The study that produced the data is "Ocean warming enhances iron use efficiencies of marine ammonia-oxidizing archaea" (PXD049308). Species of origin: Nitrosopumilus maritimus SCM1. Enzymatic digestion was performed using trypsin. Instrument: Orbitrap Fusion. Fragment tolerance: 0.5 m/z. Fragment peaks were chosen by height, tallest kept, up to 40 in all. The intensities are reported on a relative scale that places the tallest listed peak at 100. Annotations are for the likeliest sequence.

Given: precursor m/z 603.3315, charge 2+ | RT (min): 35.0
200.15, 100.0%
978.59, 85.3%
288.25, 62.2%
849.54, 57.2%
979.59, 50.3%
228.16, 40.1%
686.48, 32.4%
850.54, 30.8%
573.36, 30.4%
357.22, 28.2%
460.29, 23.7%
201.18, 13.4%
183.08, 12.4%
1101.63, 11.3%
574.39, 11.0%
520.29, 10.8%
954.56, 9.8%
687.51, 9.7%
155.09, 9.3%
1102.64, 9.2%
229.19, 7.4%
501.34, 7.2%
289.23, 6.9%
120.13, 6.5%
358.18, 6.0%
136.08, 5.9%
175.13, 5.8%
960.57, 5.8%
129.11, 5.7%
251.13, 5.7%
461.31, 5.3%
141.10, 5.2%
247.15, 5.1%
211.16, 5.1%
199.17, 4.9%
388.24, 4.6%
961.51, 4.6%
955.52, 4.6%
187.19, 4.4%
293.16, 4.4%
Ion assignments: y1 = 175.13 | y2 = 288.25 | y4 = 460.29 | y5 = 573.36 | y6 = 686.48 | y7 = 849.54 | y8 = 978.59 | b2 = 228.16 | b3 = 357.22 | b4 = 520.29 | y8-H2O = 960.57 | b2-NH3 = 211.16 | a2 = 200.15 | imm(Y) = 136.08 | b3 13C = 358.18 | y4 13C = 461.31 | y5 13C = 574.39 | y6 13C = 687.51 | y7 13C = 850.54 | y8 13C = 979.59
Suggested sequence: NIEYIIGDIR
Confidence: 0.99
Modifications: none
Calculated mass: 1204.6452 Da
Observed mass: 1204.648 Da
Residues whose order the peaks leave open: N1-I2, G7-D8